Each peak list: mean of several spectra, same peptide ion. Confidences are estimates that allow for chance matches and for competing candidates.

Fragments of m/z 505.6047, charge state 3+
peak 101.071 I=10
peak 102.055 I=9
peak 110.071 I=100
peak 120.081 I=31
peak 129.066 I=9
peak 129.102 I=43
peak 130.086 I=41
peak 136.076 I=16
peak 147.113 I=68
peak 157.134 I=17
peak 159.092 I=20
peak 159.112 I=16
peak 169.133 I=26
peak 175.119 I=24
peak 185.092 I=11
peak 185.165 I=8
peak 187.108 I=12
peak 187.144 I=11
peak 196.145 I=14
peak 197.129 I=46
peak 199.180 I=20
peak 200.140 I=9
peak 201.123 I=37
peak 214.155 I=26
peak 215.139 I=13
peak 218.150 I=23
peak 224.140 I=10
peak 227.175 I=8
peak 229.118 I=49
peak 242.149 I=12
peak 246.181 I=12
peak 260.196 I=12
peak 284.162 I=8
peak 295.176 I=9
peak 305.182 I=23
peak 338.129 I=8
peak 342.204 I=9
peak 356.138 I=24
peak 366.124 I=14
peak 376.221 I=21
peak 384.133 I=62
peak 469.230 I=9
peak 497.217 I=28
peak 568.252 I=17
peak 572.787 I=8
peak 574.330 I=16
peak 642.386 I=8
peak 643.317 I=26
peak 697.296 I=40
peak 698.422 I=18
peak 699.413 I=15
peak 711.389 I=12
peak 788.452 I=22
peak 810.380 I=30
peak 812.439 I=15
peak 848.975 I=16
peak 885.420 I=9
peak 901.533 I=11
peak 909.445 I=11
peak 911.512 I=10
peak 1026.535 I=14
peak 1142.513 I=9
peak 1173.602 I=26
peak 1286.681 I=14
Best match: KNM(+15.99)SHLAELVASAK [highly likely, 90%]
Modifications: oxidation on M3 | Calculated mass: 1513.7923 Da | Matched intensity: 31% | Bond coverage: 6 of 13 | Order not fixed by the main ion series: K1-H5, A7-V10
Peak annotations:
H immonium: 110.071
y1+: 147.113
y1-H2O+: 129.102
y1-NH3+: 130.086
y2-NH3+: 201.123
y2+: 218.150
y3+: 305.182
y8+: 788.452
y4+: 376.221
y9+: 901.533
E immonium: 102.055
y2-H2O+: 200.140
int(ELV): 342.204

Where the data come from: The sample was sourced from Escherichia coli. Fragmentation mode: HCD.